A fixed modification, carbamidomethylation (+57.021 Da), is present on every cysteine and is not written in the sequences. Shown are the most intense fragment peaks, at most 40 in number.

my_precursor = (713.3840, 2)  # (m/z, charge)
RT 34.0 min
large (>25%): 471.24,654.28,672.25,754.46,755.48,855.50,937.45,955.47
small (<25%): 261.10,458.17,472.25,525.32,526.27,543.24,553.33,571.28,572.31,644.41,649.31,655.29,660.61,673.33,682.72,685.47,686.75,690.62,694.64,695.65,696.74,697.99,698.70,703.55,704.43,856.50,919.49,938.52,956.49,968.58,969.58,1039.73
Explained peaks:
- y2, 261.10
- b5, 458.17
- y4, 471.24
- y4 isotope, 472.25
- a6, 543.24
- b6, 571.28
- b6 isotope, 572.31
- a7, 644.41
- y12++, 649.31
- b7-H2O, 654.28
- b7-H2O isotope, 655.29
- b7, 672.25
- b7 isotope, 673.33
- parent-H2O++, 704.43
- y7, 754.46
- y7 isotope, 755.48
- y8, 855.50
- b10-H2O, 937.45
- b10-H2O isotope, 938.52
- b10, 955.47
- b10 isotope, 956.49
- y9, 968.58
- y9 isotope, 969.58
- y10, 1039.73
Likeliest peptide: AGEEALTPSVPINK 99%
PTMs: none
Share of listed intensity explained: 83%
Cleavages seen: 7 of 13
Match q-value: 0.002
Taxon: Homo sapiens
Measured neutral mass: 1424.753 Da
Peptide ends: one end was not made by the enzyme
Order not shown by the fragments: A1-G2, P8-V10, P11-I12, N13-K14

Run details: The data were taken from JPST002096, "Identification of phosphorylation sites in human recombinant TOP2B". Origin (species): Homo sapiens. In vitro kinase assay, SDS-PAGE, TOP2B band excised; in-gel reduction (TCEP), alkylation (iodoacetamide), trypsin digestion; nano C18 LC, 60 min gradient; LTQ-Orbitrap Velos Pro, positive mode, top-10 data-dependent CID; Mascot phosphosite search. Sample details: strain: HEK293 (protein source); material: recombinant deubiquitinated TOP2B protein, gel band; method: nano C18 LC-MS/MS, LTQ-Orbitrap Velos Pro, CID top-10. Digestion enzyme: trypsin. The data were collected using CID fragmentation. Low-resolution MS/MS; allow 0.5 m/z on fragment masses.